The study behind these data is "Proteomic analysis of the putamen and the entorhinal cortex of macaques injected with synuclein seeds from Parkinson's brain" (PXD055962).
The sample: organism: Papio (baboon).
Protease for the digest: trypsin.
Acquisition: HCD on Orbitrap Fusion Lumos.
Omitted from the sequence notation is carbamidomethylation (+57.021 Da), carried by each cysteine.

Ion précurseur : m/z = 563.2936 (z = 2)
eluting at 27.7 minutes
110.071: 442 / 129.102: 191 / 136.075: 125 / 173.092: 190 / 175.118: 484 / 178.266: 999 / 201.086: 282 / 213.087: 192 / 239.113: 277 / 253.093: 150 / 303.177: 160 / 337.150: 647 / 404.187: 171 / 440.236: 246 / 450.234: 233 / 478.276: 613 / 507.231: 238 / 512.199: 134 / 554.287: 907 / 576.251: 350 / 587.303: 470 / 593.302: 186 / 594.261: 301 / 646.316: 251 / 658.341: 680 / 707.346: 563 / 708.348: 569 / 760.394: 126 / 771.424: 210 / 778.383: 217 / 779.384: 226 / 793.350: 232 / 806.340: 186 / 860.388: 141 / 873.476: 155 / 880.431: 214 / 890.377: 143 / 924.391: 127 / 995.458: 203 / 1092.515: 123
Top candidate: EPQLAFHQR 98%
Mods: none
Calculated mass: 1124.5727 Da
Precursor error: -0.0 ppm
Explained intensity: 36%
Cleavages seen: 6 of 8
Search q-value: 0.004
Protein: 26S proteasome non-ATPase regulatory subunit 3 (PSMD3, A0A096P5E1)
Location: 471-479
Precursor neutral mass: 1124.573 Da
Peak annotations: 175.118 = y1+, 303.177 = y2+, 440.236 = y3+, 587.303 = y4+, 658.341 = y5+, 771.424 = y6+, 337.150 = b3-H2O+, 450.234 = b4-H2O+, 554.287 = prec-H2O++, 110.071 = imm H
Likely also present: HTGPNSPDTANDGFVR (3+, m/z 562.26): 239.113 = b2+, 478.276 = y4+, 507.231 = b5+, 593.302 = y5+, 594.261 = b6+, 707.346 = y6+, 778.383 = y7+, 806.340 = b8+